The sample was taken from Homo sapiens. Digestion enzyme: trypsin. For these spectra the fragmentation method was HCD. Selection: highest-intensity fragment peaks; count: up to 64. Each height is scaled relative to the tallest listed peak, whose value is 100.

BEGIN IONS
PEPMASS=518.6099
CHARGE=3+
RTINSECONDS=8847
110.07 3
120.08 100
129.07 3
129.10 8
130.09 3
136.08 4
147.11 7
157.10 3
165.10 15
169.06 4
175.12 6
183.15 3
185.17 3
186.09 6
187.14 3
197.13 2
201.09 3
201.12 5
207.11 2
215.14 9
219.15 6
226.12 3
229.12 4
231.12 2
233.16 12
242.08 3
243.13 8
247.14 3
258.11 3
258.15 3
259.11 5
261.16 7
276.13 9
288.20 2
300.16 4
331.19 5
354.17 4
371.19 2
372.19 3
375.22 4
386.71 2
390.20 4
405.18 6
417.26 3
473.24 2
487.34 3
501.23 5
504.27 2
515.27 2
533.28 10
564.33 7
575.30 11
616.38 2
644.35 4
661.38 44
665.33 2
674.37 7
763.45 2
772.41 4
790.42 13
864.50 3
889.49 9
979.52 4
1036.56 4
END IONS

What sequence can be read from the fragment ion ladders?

Precursor m/z 518.6099, charge 3+, neutral mass 1552.808 Da.

y ions, from the C-terminus, starting at water plus a proton (19.018):
y1 147.11: +128.09 = K
y3 417.26: +270.15 = a gap, perhaps N + R
y4 564.33: +147.07 = F
y5 661.38: +97.05 = P
y6 790.42: +129.04 = E
y7 889.49: +99.07 = V
y8 1036.56: +147.07 = F
Delta mass, final y ion to intact peptide (MH+): 517.26 = an unread stretch

b-ion series, N-terminus onward, starting at 1.007 (a proton):
b2 276.13: +275.12 = a gap, perhaps F + Q, or K + M(+15.99)
b3 405.18: +129.05 = E
b5 665.33: +260.15 = a gap, perhaps F + L/I

The complement of y 1036.56 lies 113.08 from b 405.18: L/I

What the steps support is [gap 275.12]ELFVEPF[gap 270.15]K; they leave the rest open. Mass does not tell L from I, so L stands for either.

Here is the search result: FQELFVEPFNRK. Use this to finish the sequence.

Gap 275.12 -> FQ (275.127)
Gap 270.15 -> NR (270.144)
Total: 1552.804 Da calculated, 1552.808 Da from the precursor.

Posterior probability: 99%
Ions assigned: y1 = 147.11 | y3 = 417.26 | y4 = 564.33 | y5 = 661.38 | y5++ = 331.19 | y6 = 790.42 | y7 = 889.49 | y8 = 1036.56 | b2 = 276.13 | b3 = 405.18 | b5 = 665.33 | y1-H2O = 129.10 | y1-NH3 = 130.09 | y5-NH3 = 644.35 | y6-H2O = 772.41 | y6-H2O++ = 386.71 | b2-NH3 = 259.11 | b4-NH3 = 501.23 | VE-CO internal = 201.12 | EL-CO internal = 215.14 | FV-CO internal = 219.15 | VE internal = 229.12 | LF-CO internal = 233.16 | EL internal = 243.13 | FV internal = 247.14 | QE internal = 258.11 | LF internal = 261.16 | QEL internal = 371.19 | ELF-H2O internal = 372.19 | ELF internal = 390.20 | FVEP internal = 473.24 | PFNR internal = 515.27 | immonium F = 120.08
Probably co-isolated: GQFSTDELVAEVEK [z=3] - b2 = 186.09 | y3 = 375.22 | y4 = 504.27 | y5 = 575.30 | y6 = 674.37